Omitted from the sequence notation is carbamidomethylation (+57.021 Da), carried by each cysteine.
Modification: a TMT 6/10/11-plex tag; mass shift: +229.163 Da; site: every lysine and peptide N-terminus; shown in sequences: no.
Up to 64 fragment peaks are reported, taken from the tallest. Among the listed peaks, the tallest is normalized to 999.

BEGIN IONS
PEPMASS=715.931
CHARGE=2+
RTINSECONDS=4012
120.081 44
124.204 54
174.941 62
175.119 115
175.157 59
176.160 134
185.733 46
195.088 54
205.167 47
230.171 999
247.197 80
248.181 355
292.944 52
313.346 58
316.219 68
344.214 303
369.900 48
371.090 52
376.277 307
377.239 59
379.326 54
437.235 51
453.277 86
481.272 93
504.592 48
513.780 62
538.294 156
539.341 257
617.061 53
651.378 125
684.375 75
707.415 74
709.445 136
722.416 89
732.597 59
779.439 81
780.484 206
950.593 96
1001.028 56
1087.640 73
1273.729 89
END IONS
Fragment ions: 376.277 y1; 539.341 y2; 709.445 y4; 780.484 y5; 950.593 y7; 1087.640 y8; 344.214 b1; 481.272 b2; 538.294 b3; 651.378 b4; 722.416 b5; 779.439 b6; 316.219 a1; 453.277 a2; 707.415 parent-NH3(2+); 195.088 int HG; 230.171 whole tag
Shortlist:
  NHGIAGLYK: 0.99
Modified residues: only the fixed ones; Bonds covered: 8 of 8; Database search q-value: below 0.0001; Protein: Mitochondrial glutamate carrier 1 (Slc25a22, Q9D6M3); Taxon: Mus musculus; Precursor neutral mass: 1429.847 Da; Order not shown by the fragments: none

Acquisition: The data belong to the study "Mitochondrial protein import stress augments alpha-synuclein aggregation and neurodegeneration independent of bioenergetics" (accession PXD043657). Species sampled: Mus musculus. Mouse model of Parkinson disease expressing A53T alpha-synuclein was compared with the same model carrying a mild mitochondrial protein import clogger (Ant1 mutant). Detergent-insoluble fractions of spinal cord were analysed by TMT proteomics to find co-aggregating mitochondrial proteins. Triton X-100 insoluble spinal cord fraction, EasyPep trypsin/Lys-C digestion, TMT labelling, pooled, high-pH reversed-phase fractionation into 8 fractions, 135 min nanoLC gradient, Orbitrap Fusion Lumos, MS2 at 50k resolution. Recorded for this sample: material: spinal cord, Triton X-100 insoluble fraction; extract: 0.5% Triton X-100 insoluble fraction. enzyme=trypsin. Instrument | Orbitrap Fusion Lumos.